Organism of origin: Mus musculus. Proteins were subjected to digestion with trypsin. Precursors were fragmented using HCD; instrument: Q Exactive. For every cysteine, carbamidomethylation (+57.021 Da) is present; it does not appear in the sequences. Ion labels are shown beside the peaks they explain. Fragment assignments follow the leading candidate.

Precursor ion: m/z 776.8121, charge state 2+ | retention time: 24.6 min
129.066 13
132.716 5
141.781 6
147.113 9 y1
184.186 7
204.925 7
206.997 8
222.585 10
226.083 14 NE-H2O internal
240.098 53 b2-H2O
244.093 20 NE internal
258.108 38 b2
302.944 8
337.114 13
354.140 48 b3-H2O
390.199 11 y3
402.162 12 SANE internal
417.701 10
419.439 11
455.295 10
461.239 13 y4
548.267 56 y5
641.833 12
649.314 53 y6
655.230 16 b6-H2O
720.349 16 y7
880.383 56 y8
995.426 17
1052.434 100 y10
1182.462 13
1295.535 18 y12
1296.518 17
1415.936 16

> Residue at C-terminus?
K = lysine.

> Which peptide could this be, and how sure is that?
EQNEGDCATSANEK (confident, 99%)

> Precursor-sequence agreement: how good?
The theoretical value, m/z 776.8126, yields a relative error of -0.7 ppm.

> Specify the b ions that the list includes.
b2.